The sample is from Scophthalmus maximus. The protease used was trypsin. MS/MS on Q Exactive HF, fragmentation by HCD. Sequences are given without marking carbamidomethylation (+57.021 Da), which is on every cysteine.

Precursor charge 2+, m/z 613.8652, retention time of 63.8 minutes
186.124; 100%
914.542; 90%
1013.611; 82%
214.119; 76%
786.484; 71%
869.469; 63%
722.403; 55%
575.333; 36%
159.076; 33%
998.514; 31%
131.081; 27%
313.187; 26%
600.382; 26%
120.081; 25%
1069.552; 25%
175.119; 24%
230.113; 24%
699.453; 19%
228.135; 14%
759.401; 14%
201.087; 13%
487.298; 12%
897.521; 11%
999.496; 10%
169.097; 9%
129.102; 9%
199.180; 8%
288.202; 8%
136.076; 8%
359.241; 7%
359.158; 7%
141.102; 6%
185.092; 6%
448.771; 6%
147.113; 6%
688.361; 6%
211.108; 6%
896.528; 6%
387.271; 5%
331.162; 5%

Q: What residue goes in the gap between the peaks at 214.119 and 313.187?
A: Observed 99.068, residue mass 99.068, matched to valine (V).

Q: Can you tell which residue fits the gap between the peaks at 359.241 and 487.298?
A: The spacing comes out at 128.057. That corresponds to glutamine (Q), residue mass 128.059.

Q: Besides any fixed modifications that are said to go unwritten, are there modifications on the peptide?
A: None.

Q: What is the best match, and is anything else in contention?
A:
1. NVVQSVLQAIR (99%)

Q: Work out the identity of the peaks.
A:
a2: 186.124
y8: 914.542
y9: 1013.611
b2: 214.119
y7: 786.484
b3: 313.187
y5: 600.382
y1: 175.119
y6: 699.453
internal VQ: 228.135
y4: 487.298
y8-NH3: 897.521
y2: 288.202
y3: 359.241
y8-H2O++: 448.771
y8-H2O: 896.528